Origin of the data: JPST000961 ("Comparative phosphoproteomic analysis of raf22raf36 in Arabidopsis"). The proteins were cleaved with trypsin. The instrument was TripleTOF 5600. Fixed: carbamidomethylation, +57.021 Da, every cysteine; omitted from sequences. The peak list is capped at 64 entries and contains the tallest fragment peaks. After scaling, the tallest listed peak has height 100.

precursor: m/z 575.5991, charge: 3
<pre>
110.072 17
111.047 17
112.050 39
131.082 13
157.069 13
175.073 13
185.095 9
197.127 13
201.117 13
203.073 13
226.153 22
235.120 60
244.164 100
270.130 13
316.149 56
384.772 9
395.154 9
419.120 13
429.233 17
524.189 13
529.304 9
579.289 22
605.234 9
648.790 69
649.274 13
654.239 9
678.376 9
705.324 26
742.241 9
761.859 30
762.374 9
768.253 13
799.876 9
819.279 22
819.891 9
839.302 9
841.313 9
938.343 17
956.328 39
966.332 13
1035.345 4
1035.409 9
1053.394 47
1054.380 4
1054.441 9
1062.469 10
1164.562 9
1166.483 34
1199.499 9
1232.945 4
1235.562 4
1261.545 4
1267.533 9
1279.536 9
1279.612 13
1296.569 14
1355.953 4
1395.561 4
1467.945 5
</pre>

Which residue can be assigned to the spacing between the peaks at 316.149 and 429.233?
Gap of 113.084 observed, consistent with residue mass 113.084 for leucine or isoleucine (L/I).

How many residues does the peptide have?
15 residues in total.

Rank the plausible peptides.
SDILPHCEEDAVDPK
P(correct): 99%

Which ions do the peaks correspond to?
110.072: imm H; 175.073: a2; 226.153: y2-18; 244.164: y2; 316.149: b3; 429.233: b4; 524.189: int PHCE; 529.304: y5; 648.790: y11^2+; 705.324: y12^2+; 761.859: y13^2+; 1199.499: y10; 1267.533: b11; 1279.536: y11-17; 1296.569: y11

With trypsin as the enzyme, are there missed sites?
Missed sites: 0.